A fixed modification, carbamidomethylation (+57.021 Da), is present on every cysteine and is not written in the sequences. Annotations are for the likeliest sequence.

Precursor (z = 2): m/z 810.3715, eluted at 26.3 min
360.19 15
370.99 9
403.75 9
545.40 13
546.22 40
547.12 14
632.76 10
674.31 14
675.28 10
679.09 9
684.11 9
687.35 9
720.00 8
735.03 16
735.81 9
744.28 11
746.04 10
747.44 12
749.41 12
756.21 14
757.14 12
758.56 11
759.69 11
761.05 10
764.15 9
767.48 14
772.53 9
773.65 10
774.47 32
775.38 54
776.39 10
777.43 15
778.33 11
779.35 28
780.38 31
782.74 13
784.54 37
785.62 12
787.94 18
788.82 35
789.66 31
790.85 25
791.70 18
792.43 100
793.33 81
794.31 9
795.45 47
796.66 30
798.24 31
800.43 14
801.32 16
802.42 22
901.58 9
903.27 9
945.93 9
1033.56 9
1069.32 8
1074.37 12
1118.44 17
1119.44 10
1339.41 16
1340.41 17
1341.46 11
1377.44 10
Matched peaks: 360.19 -> y3; 546.22 -> y4; 674.31 -> y5; 775.38 -> y6; 903.27 -> y7; 1118.44 -> y9; 1377.44 -> y11; 370.99 -> b3; 1074.37 -> b9; 801.32 -> prec-H2O++; 547.12 -> y4 13C; 776.39 -> y6 13C; 1119.44 -> y9 13C
Peptide call: NQQMSQQTQWQGR
Estimated probability: 0.99
Runners-up: n/a
Elemental formula: C65H102N24O23S
Theoretical neutral mass: 1618.7270 Da
Matched intensity: 19%
Backbone bonds with an ion: 8 of 12
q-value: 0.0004
Measured neutral mass: 1618.728 Da

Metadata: Proteolysis was carried out with trypsin. Dissociation method: CID. MS2 resolution: low (0.5 m/z tolerance).